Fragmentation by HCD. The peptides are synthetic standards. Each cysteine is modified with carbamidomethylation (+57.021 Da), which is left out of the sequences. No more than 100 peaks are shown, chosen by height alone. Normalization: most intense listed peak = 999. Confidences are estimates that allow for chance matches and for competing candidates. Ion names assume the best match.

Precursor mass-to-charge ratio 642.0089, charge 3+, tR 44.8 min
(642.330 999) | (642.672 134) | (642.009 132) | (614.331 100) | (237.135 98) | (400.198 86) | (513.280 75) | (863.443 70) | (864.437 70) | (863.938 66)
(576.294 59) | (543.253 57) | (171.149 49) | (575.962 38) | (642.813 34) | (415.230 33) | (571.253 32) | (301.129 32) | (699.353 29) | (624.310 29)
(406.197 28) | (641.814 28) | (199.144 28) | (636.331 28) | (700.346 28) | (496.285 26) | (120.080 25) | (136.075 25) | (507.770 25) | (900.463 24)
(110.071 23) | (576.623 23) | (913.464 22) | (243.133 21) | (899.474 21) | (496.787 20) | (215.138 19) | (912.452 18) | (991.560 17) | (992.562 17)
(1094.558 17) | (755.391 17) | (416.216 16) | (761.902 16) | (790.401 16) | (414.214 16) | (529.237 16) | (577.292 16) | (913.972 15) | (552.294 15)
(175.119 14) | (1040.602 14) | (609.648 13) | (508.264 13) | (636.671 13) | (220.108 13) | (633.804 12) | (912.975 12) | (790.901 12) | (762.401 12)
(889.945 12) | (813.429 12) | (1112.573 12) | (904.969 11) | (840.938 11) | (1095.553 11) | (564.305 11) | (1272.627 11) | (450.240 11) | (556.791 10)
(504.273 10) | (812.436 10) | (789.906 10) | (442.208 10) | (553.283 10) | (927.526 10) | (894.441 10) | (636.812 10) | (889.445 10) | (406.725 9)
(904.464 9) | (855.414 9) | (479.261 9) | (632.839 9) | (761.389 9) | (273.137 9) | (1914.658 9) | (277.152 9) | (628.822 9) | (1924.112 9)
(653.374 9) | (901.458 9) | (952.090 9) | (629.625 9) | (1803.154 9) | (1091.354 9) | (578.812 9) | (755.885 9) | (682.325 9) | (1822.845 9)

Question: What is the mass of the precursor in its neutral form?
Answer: 1923.005 Da, which is the difference m/z − 1.00728 multiplied by 3.

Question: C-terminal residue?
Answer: K, lysine.

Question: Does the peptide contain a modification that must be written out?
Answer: The answer is no.

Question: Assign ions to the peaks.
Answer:
ion	m/z
y_4	415.230
y_5	552.294
y_6	699.353
y_7	812.436
y_7++	406.725
y_8	899.474
y_8++	450.240
y_11++	578.812
y_12++	636.331
y_14++	761.389
y_15++	789.906
y_16++	863.443
y_16+++	575.962
y_17++	912.975
b_2	199.144
b_6	653.374
b_9	912.452
b_10++	513.280
b_11	1112.573
b_11++	556.791
b_14++	755.391
b_17++	889.445
y_6-NH3	682.325
y_17-NH3++	904.464
b_9-H2O	894.441
b_10-H2O++	504.273
b_11-H2O	1094.558
a_2	171.149
prec+++	642.009
imm(H)	110.071
imm(F)	120.080
y_16+++ isotope	576.294
y_15++ isotope	790.401
y_15++ 2nd isotope	790.901
y_16++ isotope	863.938
y_16++ 2nd isotope	864.437
b_17++ isotope	889.945
y_17-NH3++ isotope	904.969
b_11-H2O isotope	1095.553

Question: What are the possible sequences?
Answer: VVFGHIDGSLSIFHPGNK, probability 99%